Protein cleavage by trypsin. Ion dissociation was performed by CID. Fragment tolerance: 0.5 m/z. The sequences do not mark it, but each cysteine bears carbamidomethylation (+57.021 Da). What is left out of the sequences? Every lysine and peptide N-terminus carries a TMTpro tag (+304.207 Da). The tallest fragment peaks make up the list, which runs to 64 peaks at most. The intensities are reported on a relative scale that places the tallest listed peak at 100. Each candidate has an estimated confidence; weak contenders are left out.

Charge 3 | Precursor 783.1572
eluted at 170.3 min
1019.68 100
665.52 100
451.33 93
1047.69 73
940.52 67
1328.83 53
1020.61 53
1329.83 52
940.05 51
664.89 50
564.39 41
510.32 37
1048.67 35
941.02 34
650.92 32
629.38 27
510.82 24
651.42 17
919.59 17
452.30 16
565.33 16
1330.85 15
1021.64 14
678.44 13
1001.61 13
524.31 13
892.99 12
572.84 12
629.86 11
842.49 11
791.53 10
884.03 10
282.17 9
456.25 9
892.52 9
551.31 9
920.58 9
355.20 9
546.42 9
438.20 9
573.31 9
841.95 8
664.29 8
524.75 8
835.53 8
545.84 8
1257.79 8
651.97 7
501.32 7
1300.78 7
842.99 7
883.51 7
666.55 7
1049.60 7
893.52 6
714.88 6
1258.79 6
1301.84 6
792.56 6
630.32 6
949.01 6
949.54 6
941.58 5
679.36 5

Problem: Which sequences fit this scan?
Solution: LFLLQQPLAPSGLTLK (0.99)

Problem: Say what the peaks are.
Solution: {"y1": 451.33, "y1 iso1": 452.30, "y7^2+": 510.32, "y8^2+": 545.84, "y2": 564.39, "b7^2+": 572.84, "b8^2+": 629.38, "y10^2+": 650.92, "b9^2+": 664.89, "y3": 665.52, "y3 iso1": 666.55, "b3": 678.44, "b3 iso1": 679.36, "y11^2+": 714.88, "b4": 791.53, "b4 iso1": 792.56, "b13^2+": 842.49, "b14^2+": 892.99, "b5": 919.59, "b5 iso1": 920.58, "b15-H2O^2+": 940.05, "b15^2+": 949.01, "y7-H2O": 1001.61, "y7": 1019.68, "y7 iso1": 1020.61, "b6": 1047.69, "b6 iso1": 1048.67, "b8": 1257.79, "b8 iso1": 1258.79, "y10": 1300.78, "y10 iso1": 1301.84, "b9": 1328.83, "b9 iso1": 1329.83}

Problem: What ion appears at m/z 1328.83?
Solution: Assignment for m/z 1328.83: b9, i.e. the first 9 residues (LFLLQQPLA), charge 1+.

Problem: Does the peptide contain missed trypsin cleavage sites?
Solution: There are none.

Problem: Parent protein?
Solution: Rhomboid domain-containing protein 2 (RHBDD2, Q6NTF9), residues 36 to 51.

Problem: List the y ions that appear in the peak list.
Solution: y1, y2, y3, y7, y8, y10 and y11.